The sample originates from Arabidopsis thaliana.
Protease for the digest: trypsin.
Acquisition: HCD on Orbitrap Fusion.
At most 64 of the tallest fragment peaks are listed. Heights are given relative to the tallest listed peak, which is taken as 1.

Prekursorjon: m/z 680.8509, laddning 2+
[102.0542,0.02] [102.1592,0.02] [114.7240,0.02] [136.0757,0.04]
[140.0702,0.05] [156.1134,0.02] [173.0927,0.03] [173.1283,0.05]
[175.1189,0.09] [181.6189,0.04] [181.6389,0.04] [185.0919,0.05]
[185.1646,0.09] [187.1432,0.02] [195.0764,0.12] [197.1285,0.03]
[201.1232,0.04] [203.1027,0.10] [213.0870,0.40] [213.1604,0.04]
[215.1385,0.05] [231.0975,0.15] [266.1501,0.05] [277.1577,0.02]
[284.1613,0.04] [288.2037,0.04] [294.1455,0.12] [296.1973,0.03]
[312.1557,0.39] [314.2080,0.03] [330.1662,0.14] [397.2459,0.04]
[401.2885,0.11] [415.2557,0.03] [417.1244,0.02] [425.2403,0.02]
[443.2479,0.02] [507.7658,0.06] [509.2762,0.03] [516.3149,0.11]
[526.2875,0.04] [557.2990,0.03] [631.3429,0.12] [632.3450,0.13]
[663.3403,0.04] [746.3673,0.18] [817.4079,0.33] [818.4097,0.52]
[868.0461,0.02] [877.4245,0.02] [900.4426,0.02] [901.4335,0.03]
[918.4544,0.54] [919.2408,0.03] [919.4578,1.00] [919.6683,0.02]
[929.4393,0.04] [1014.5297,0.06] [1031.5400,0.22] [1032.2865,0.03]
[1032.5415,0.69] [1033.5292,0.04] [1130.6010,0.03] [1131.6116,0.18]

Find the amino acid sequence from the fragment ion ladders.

With a charge of 2+, the precursor at m/z 680.8509 amounts to 1359.687 Da as a neutral molecule.

The y ladder begins at 19.018 (water plus a proton) and is read from the C-terminus:
y1 175.1189: +156.1011 = R
y2 288.2037: +113.0848 = L/I
y3 401.2885: +113.0848 = L/I
y4 516.3149: +115.0264 = D
y5 631.3429: +115.0280 = D
y6 746.3673: +115.0244 = D
y7 817.4079: +71.0406 = A
y8 918.4544: +101.0465 = T
y9 1031.5400: +113.0856 = L/I
y10 1130.6010: +99.0610 = V
Last y ion to MH+: 230.09 = a gap (could be E + T, or M + V, in either order)

We read the b series from the N-terminus, starting from a proton (1.007):
b2 231.0975: +230.0902 = a gap (could be E + T, or M + V, in either order)
b3 330.1662: +99.0687 = V
b4 443.2479: +113.0817 = L/I

Reading, N- to C-terminus: [230.0902]VLTADDDLLR (unresolved stretches are given as masses). Any L could be I.

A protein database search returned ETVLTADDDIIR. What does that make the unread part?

ET weighs 230.090, for the gap of 230.0902.
Calculated mass 1359.688 Da; observed 1359.687 Da.

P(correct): 99%
Identified fragments:
ion	m/z
y8+	918.4544
b2-H2O+	213.0870
b3-H2O+	312.1557
y7+	817.4079
y9+	1031.5400
y6+	746.3673
b2+	231.0975
b3+	330.1662
y5+	631.3429
y4+	516.3149
y3+	401.2885
a2+	203.1027
y1+	175.1189
int VL-CO	185.1646
y9-NH3++	507.7658
int LT	215.1385
int TV-CO	173.1283
int VL	213.1604
y2+	288.2037
int TV	201.1232
b5-H2O+	526.2875
int TVL-H2O	296.1973
int LT-H2O	197.1285
a4+	415.2557
y10-NH3++	557.2990
int TA	173.0927
y8-NH3+	901.4335
y10+	1130.6010
int TVL	314.2080
b4-H2O+	425.2403
a1+	102.0542
y8-H2O+	900.4426
b4+	443.2479
int LT-CO	187.1432
int ADDD	417.1244